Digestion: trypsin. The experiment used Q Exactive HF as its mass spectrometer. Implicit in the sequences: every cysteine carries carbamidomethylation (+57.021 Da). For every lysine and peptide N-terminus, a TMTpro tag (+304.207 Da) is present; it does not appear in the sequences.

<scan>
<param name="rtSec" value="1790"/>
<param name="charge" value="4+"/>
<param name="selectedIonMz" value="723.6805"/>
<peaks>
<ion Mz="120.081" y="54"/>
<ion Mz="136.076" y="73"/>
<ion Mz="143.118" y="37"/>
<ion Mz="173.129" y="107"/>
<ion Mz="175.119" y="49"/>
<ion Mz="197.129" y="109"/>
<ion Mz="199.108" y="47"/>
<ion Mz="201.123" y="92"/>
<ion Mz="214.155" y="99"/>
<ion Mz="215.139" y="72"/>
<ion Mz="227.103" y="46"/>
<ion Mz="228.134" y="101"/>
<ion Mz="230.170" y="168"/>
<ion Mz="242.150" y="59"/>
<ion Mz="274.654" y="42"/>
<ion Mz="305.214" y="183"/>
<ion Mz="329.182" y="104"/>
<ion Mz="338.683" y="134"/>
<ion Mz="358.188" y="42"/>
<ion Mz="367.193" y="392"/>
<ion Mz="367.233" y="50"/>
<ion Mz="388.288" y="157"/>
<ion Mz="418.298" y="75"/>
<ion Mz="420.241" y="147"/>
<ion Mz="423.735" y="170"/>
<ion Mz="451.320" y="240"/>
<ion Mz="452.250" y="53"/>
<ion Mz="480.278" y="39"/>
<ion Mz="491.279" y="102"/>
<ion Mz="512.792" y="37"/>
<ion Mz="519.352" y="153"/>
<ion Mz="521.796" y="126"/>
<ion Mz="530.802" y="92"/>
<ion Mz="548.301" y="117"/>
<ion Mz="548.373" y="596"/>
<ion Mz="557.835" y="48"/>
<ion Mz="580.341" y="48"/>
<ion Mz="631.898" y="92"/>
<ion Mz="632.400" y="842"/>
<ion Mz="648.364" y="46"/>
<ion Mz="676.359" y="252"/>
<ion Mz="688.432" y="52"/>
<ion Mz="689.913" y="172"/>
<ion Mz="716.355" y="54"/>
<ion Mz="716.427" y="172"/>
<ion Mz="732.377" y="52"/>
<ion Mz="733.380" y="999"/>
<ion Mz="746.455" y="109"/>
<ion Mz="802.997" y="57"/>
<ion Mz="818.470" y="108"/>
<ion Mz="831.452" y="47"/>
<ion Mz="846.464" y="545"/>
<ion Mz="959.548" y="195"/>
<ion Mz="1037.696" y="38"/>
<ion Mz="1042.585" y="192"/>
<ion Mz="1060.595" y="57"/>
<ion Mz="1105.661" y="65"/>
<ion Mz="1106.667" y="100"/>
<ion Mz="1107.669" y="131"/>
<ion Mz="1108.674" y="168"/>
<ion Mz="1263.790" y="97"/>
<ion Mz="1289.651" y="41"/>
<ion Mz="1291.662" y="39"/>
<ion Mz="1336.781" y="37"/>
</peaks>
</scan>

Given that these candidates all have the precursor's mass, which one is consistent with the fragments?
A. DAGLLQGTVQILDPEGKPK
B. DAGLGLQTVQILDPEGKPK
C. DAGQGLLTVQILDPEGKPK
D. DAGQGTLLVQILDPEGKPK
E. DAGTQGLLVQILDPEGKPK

Select C (DAGQGLLTVQILDPEGKPK). Matched ions (b and y): 14 for A, 14 for B, 18 for C, 16 for D and 13 for E.

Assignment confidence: secure, 99%
Peak assignments: 451.320 is y1, 548.373 is y2, 1037.696 is y4, 519.352 is y4++, 1263.790 is y6, 632.400 is y6++, 689.913 is y7++, 746.455 is y8++, 802.997 is y9++, 1108.674 is y15++, 420.241 is b1, 491.279 is b2, 548.301 is b3, 676.359 is b4, 733.380 is b5, 846.464 is b6, 959.548 is b7, 1060.595 is b8, 716.355 is b5-NH3, 1042.585 is b8-H2O, 648.364 is a4, 818.470 is a6, 173.129 is TV-CO internal, 197.129 is LT-H2O internal, 199.108 is PE-CO internal, 201.123 is TV internal, 214.155 is QI-CO internal, 215.139 is LT internal, 227.103 is PE internal, 228.134 is VQ internal, 242.150 is QI internal, 329.182 is TVQ internal, 716.427 is PEGK internal, 305.214 is cleaved tag